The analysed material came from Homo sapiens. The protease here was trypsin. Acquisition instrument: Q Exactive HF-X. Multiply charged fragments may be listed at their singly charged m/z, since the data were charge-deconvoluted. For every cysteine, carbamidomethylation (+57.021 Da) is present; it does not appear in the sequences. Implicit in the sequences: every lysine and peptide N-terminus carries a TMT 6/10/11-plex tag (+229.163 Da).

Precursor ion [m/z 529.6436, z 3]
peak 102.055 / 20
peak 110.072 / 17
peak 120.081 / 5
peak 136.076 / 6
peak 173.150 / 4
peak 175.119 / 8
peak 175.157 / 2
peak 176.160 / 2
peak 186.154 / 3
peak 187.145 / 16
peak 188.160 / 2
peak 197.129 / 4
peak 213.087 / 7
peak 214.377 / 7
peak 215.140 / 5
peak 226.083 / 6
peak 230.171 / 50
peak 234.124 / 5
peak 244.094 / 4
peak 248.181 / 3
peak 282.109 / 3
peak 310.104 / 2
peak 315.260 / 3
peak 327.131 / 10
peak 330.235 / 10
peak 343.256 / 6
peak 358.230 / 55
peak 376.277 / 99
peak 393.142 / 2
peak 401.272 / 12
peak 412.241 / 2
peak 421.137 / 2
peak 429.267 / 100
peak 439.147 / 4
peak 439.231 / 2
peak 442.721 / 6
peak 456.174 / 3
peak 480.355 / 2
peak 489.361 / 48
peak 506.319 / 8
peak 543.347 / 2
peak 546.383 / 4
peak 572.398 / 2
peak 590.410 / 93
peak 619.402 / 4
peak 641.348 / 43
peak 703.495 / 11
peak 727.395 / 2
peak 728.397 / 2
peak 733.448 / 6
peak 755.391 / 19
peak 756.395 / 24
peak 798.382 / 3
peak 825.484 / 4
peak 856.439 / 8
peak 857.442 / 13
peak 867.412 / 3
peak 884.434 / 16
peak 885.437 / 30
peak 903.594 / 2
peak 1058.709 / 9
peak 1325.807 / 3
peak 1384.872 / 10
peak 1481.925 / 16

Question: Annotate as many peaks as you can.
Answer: {"y1 +K": 376.277, "y2 +I": 489.361, "y3 +T": 590.410, "y4 +I": 703.495, "b1 +Q": 358.230, "b2 +A": 429.267, "b4 +PD": 641.348, "b5 +N": 755.391, "b6 +E": 884.434, "y3-H2O": 572.398, "b2-NH3": 412.241, "b6-NH3": 867.412, "a1": 330.235, "a2": 401.272, "a5": 727.395, "a6": 856.439, "internal IT-CO": 187.145, "internal IT-H2O": 197.129, "internal PD": 213.087, "internal IT": 215.140, "internal NE-H2O": 226.083, "internal NE": 244.094, "internal PDN": 327.131, "internal PDNE": 456.174, "E immonium": 102.055, "tag ion": 230.171}

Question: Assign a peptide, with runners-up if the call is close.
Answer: QAPDNEITIK
ID confidence: high
Other candidates: none found

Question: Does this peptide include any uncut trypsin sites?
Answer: No missed sites.

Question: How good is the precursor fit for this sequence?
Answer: The theoretical m/z is 529.6433, which gives an error of +0.5 ppm.